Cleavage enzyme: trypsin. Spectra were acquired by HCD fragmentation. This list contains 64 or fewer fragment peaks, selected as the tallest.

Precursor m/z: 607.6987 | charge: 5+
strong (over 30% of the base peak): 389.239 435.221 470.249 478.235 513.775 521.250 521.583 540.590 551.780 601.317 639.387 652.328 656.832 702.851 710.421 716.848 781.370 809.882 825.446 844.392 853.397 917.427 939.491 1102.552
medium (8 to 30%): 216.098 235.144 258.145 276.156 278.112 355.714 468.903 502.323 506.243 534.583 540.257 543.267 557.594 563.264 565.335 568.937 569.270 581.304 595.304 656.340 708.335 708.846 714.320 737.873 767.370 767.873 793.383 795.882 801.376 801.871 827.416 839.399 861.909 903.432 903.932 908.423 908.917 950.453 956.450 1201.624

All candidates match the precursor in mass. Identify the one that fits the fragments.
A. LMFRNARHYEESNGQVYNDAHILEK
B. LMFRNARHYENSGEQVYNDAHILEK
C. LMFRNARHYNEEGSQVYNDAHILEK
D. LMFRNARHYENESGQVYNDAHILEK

Final answer: C, LMFRNARHYNEEGSQVYNDAHILEK. Per candidate, the matched b and y ions number 19 for A, 20 for B, 26 for C and 22 for D.

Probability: 0.99
Annotation: 216.098 (internal SQ), 258.145 (y2-H2O), 276.156 (y2), 278.112 (internal YN), 355.714 (y6^2), 389.239 (y3), 435.221 (b10^3), 470.249 (y8^2), 478.235 (b11^3), 502.323 (y4), 513.775 (b8^2), 521.250 (b12^3), 521.583 (b12^3 isotope), 540.257 (b13^3), 540.590 (b13^3 isotope), 543.267 (y9-NH3^2), 551.780 (y9^2), 569.270 (b14^3), 595.304 (b9^2), 601.317 (y10^2), 639.387 (y5), 652.328 (b10^2), 656.340 (y11-H2O^2), 656.832 (y11-NH3^2), 708.335 (b11-NH3^2), 710.421 (y6), 716.848 (b11^2), 781.370 (b12^2), 793.383 (y14-NH3^2), 801.376 (b13-NH3^2), 801.871 (b13-NH3^2 isotope), 809.882 (b13^2), 825.446 (y7), 844.392 (b14-H2O^2), 853.397 (b14^2), 908.423 (b15-H2O^2), 908.917 (b15-NH3^2), 917.427 (b15^2), 939.491 (y8), 1102.552 (y9), 1201.624 (y10)